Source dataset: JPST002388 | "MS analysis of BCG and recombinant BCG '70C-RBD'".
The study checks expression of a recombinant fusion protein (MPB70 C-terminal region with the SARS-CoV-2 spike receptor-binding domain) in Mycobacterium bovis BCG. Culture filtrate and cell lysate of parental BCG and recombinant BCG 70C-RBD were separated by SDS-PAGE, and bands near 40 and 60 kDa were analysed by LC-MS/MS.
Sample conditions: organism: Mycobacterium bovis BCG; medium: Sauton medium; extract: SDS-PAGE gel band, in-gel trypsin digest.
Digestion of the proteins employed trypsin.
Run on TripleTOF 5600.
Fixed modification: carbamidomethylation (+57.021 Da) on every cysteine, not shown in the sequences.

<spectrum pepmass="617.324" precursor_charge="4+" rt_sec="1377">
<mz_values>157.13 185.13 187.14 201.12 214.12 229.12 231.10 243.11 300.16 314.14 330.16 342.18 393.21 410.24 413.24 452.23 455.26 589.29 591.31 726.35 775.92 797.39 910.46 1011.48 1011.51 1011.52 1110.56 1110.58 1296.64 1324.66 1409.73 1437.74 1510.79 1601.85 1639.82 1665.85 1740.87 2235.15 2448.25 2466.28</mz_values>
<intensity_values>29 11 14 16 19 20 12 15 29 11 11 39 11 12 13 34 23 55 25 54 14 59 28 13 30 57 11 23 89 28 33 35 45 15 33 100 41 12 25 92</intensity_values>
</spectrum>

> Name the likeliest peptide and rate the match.
#1 VNQIGTLTETLDAVTLAHHGGYR (0.99)

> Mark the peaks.
452.23,y4
589.29,y5 +H
726.35,y6 +H
797.39,y7 +A
910.46,y8 +L
1011.51,y9 +T
1110.58,y10 +V
591.31,y11(2+) +A
1296.64,y12 +D
1409.73,y13 +L
1510.79,y14 +T
1639.82,y15 +E
1740.87,y16 +T
214.12,b2 +VN
342.18,b3 +Q
455.26,b4 +I
2235.15,y21-H2O
2466.28,precursor
157.13,internal LA-CO
185.13,internal LA
201.12,internal VT
229.12,internal LD
231.10,internal TE
243.11,internal NQ
300.16,internal LDA

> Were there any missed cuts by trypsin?
Zero missed sites.

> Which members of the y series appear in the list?
y4, y5, y6, y7, y8, y9, y10, y11, y12, y13, y14, y15 and y16.

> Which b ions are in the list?
b2, b3 and b4.

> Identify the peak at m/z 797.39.
Identity of m/z 797.39: y7 - the last 7 residues (AHHGGYR), charge 1+.